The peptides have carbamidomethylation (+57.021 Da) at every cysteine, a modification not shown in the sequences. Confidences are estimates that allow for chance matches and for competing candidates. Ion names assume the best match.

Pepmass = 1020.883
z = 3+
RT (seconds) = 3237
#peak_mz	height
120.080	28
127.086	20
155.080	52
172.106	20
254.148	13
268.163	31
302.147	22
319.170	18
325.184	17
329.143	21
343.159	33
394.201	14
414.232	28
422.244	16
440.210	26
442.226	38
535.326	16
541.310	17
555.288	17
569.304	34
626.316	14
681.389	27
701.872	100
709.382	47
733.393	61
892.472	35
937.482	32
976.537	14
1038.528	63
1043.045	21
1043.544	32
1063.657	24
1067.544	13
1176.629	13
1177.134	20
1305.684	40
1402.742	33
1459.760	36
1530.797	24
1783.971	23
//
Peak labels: 319.170 y3, 733.393 y7, 937.482 y9, 1038.528 y10, 1305.684 y13, 1402.742 y14, 701.872 y14^2, 1459.760 y15, 1530.797 y16, 892.472 y19^2, 1043.045 y22^2, 1176.629 y25^2, 343.159 b4, 442.226 b5, 709.382 b8, 976.537 b11, 302.147 y3-17, 414.232 a5, 681.389 a8, 127.086 int PG-28, 155.080 int PG, 254.148 int GVP, 268.163 int PGI, 325.184 int GIPG, 555.288 int PGFPGV, 569.304 int PGLPGF, 120.080 imm(F), 1043.544 y22^2 13C, 1177.134 y25^2 13C
Hits:
* GDIGVPGIPGLPGFPGVAGPPGITGFPGFIGSR [probable]
Modifications: none
Formula: C144H218N36O38
Calculated monoisotopic mass: 3059.6233 Da
Bond coverage: 13 of 32
From protein: Collagen alpha-2(IV) chain (COL4A2, P08572)
Protein's organism: Homo sapiens
Neutral mass: 3059.627 Da
Order taken from the database: G1-G4, P6-I8, P9-L11, P12-F14, P15-V17, P21-I23, G25-F26, P27-I30, G31-R33

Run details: The sample was sourced from Homo sapiens. Peptides were fragmented with HCD.